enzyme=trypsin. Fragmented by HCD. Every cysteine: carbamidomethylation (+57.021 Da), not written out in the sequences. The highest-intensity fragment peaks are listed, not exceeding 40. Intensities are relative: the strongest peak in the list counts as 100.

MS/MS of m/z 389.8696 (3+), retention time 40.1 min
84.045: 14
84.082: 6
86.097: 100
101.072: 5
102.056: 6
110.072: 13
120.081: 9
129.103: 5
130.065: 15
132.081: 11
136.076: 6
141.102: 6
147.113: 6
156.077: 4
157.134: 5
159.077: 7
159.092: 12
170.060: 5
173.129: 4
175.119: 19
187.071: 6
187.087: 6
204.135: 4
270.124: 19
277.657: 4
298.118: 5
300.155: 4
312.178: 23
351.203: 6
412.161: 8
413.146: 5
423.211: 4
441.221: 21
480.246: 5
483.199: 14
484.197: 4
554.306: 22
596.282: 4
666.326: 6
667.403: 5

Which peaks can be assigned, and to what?
m/z 84.045: immonium E-H2O
m/z 86.097: immonium L/I
m/z 101.072: a1
m/z 102.056: immonium E
m/z 110.072: immonium H
m/z 159.077: int. DA-CO
m/z 159.092: immonium W
m/z 175.119: y1
m/z 187.071: int. DA
m/z 277.657: y4^2+
m/z 298.118: b2-NH3
m/z 300.155: int. DAL
m/z 312.178: y2
m/z 412.161: b3-H2O
m/z 413.146: b3-NH3
m/z 423.211: y3-H2O
m/z 441.221: y3
m/z 483.199: b4-H2O
m/z 554.306: y4
m/z 596.282: b5-H2O

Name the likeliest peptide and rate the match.
QWDALLEHR
Match confidence: 99%
Alternatives: none found

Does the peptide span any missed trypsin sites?
No site was missed.

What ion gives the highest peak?
m/z: 86.097 | Ion: immonium L/I | Description: the immonium ion of leucine or isoleucine